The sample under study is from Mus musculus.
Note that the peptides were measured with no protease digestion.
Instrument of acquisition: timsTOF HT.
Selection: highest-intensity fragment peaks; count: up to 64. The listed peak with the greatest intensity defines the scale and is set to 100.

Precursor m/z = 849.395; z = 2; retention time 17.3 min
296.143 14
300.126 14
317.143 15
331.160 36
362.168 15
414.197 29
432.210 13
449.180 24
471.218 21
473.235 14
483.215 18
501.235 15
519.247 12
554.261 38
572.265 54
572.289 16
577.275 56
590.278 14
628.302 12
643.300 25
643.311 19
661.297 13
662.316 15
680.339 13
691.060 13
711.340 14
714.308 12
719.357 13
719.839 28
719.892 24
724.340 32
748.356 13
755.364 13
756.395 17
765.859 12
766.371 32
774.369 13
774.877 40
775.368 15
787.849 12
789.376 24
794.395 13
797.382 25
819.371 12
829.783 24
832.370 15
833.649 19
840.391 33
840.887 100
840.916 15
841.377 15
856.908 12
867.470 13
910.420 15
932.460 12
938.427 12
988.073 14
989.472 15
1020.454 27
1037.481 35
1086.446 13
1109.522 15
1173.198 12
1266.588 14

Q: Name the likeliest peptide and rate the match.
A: STAATSAAQNAFKGNQM
Est. probability: 99%
Not ruled out: none found

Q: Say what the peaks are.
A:
m/z 331.160: b4
m/z 414.197: b5-18
m/z 432.210: b5
m/z 449.180: y4
m/z 501.235: b6-18
m/z 519.247: b6
m/z 572.265: b7-18
m/z 577.275: y5
m/z 590.278: b7
m/z 643.300: b8-18
m/z 711.340: y14-17^2+
m/z 719.839: y14^2+
m/z 724.340: y6
m/z 755.364: y15^2+
m/z 765.859: b16-18^2+
m/z 766.371: b16-17^2+
m/z 774.877: b16^2+
m/z 789.376: b9
m/z 797.382: y16-17^2+
m/z 840.391: precursor-18^2+
m/z 840.887: precursor-17^2+
m/z 1020.454: y9-17
m/z 1037.481: y9
m/z 1266.588: y12

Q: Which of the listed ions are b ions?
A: b4, b5, b6, b7, b9 and b16.

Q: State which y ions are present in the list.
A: y4, y5, y6, y9, y12, y14 and y15.

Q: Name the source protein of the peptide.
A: Secretory carrier-associated membrane protein 1 (Scamp1, Q8K021), residues 322 to 338.

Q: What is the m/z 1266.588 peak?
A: The ion y12 accounts for m/z 1266.588: the last 12 residues (SAAQNAFKGNQM), charge 1+.